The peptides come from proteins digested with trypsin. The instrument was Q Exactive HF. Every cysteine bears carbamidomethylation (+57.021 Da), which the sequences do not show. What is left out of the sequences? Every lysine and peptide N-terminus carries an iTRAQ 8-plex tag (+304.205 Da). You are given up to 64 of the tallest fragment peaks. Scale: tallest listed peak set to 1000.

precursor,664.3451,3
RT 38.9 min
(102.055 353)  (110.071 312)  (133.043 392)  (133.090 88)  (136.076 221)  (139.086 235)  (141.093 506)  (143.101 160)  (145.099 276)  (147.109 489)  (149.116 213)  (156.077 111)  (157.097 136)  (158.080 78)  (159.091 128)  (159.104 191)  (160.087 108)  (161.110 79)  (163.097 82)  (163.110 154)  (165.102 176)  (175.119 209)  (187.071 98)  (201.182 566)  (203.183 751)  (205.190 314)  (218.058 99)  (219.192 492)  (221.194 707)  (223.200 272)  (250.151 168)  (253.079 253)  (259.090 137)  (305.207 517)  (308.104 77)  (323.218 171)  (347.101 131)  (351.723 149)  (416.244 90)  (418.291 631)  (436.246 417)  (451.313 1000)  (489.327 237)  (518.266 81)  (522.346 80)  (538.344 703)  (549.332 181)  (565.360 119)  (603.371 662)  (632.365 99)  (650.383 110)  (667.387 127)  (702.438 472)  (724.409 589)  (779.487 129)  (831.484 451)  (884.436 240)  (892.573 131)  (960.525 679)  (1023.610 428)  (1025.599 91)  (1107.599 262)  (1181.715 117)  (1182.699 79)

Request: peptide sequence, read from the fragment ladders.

Taking the precursor at m/z 664.3451 with its charge of 3+, we get a neutral mass of 1990.013 Da.

Series: y; read from: C-terminus; start: water plus a proton (19.018):
y1 451.313: +432.295 = K(+304.21)
y2 538.344: +87.031 = S
y3 667.387: +129.043 = E
y4 724.409: +57.022 = G
y5 884.436: +160.027 = C(+57.02)
Last y ion to whole peptide (MH+): 1106.58 = an unresolved gap

We read the b series from the N-terminus, starting from a proton (1.007):
b1 418.291: +417.284 = L/I with the terminal +304.21
b2 489.327: +71.036 = A
b3 603.371: +114.044 = N
b4 702.438: +99.067 = V
b5 831.484: +129.046 = E
b6 960.525: +129.041 = E
b7 1107.599: +147.074 = F

Matched peptide: IANVEEFCGESK. Calculated mass: 1990.029 Da. Telling L from I takes more than these masses.

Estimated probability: 99%
Marked peaks: 451.313 [y1], 538.344 [y2], 667.387 [y3], 724.409 [y4], 884.436 [y5], 418.291 [b1], 489.327 [b2], 603.371 [b3], 702.438 [b4], 831.484 [b5], 960.525 [b6], 1107.599 [b7], 347.101 [internal CGE], 102.055 [imm(E)], 133.043 [imm(C(cam))]